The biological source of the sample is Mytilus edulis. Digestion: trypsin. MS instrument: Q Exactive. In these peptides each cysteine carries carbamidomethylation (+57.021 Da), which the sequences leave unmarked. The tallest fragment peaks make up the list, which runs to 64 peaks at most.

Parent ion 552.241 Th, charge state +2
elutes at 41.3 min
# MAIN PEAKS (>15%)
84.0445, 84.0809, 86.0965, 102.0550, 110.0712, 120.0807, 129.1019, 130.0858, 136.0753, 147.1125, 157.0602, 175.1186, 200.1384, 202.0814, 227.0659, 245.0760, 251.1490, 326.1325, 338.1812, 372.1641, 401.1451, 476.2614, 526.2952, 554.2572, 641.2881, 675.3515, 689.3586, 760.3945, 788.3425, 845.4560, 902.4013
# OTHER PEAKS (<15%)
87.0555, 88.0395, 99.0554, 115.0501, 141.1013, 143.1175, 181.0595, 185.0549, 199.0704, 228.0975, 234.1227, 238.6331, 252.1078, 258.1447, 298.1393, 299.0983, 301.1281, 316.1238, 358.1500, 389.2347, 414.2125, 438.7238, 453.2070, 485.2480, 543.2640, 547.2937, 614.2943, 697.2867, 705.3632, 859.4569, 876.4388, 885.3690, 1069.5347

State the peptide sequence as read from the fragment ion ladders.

For the precursor at m/z 552.241 in charge state 2+, the neutral mass is 1102.467 Da.

y ions read from the C-terminal end; the starting point is water plus a proton (19.018):
y1 175.1186: +156.1008 = R
y2 338.1812: +163.0626 = Y
y3 453.2070: +115.0258 = D
y4 554.2572: +101.0502 = T
y5 641.2881: +87.0309 = S
y7 902.4013: +261.1132 = a mass that would fit F + N
Delta mass, final y ion to intact peptide (MH+): 201.07 = a mass that would fit N + S

Series: b; read from: N-terminus; start: a proton (1.007):
b2 202.0814: +201.0741 = a mass that would fit N + S
b3 316.1238: +114.0424 = N

Given the precursor mass, the b ion at 316.1238 and the y ion at 641.2881 break bonds that are 147.07 apart: F

What the steps support is <201.0741>NFSTDYR; they leave the rest open.

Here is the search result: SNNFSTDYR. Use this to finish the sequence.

- SN: calculated 201.075, observed 201.0741
Total: 1102.468 Da calculated, 1102.467 Da from the precursor.

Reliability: 0.99
Ions assigned:
ion	m/z
imm. N	87.0555
imm. D	88.0395
imm. F	120.0807
imm. Y	136.0753
y1	175.1186
b2-NH3	185.0549
b2	202.0814
b3-NH3	299.0983
b3	316.1238
y2	338.1812
y3	453.2070
y4	554.2572
y5	641.2881
y7-NH3	885.3690
y7	902.4013